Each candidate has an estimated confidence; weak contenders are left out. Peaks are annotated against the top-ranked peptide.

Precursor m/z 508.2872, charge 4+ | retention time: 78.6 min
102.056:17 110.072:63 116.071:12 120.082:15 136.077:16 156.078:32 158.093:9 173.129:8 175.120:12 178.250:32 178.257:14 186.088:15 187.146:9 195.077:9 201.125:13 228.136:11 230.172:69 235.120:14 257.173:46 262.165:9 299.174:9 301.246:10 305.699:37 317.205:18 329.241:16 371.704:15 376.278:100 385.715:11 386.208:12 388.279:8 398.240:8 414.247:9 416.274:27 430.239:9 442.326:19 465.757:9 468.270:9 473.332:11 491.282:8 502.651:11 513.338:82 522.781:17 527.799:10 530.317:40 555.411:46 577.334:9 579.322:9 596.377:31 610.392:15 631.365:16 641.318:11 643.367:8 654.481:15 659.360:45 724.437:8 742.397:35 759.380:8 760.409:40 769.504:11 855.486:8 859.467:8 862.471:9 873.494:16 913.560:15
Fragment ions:
- 102.056: Imm-E
- 110.072: Imm-H
- 158.093: internal NA-CO
- 186.088: internal NA
- 228.136: internal LN
- 230.172: cleaved tag
- 257.173: y2++
- 299.174: internal LNA
- 317.205: b1
- 376.278: y1
- 386.208: y4-NH3++
- 388.279: a2
- 398.240: y5-CH4SO++
- 416.274: b2
- 430.239: y5++
- 465.757: y6++
- 513.338: y2
- 522.781: y7++
- 530.317: b3
- 579.322: y8++
- 596.377: y3-CH4SO
- 631.365: a4
- 659.360: b4
- 724.437: y4-CH4SO
- 742.397: b5-H2O
- 760.409: b5
- 855.486: b6-H2O
- 859.467: y5
- 873.494: b6
Top candidate: (tmt)-SVNETLLNAAQM(ox)HK(tmt), secure, 99%
Calculated monoisotopic mass: 2029.1032 Da; Error: +8.1 ppm; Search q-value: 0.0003; Protein's organism: Desulfitobacterium hafniense; Cleavage: one end was not made by the enzyme; Order not shown by the fragments: A10-M12

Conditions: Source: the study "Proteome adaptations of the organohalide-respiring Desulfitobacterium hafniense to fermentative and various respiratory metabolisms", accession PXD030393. Taxonomy: Desulfitobacterium hafniense DCB-2. Sample details: strain: DCB-2; material: cells; extract: OFF-Gel peptide fraction; fraction: 10. Digestion enzyme: trypsin. Spectra from Orbitrap Fusion Lumos, fragmentation method HCD.